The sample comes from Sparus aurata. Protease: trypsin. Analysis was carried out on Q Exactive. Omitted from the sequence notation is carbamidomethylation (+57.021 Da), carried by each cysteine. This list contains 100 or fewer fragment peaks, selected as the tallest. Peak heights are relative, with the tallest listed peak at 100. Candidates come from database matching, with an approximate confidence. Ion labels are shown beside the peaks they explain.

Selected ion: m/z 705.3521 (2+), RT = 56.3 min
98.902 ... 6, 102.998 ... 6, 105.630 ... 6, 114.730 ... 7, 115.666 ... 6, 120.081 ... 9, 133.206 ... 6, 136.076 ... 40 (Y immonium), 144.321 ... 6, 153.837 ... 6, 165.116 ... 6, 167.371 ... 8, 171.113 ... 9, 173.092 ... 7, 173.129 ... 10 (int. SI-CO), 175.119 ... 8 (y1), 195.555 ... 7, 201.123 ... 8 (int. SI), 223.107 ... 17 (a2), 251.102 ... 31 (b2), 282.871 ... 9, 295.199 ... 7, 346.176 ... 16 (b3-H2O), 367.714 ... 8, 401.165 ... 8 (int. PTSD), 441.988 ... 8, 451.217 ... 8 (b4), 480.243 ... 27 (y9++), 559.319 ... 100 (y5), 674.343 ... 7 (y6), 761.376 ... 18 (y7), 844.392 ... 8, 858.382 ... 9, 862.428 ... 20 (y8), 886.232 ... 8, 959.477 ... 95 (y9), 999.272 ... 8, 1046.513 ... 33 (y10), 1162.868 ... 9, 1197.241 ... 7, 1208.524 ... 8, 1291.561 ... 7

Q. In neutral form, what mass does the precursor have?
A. 1408.690 Da [(m/z − 1.00728) × 2].

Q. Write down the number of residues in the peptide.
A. Number of residues: 13.

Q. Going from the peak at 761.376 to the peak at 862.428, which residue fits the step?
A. The separation is 101.052, consistent with threonine (T) at residue mass 101.048.

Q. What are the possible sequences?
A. YSISPTSDPSSLR
Estimated probability: 99%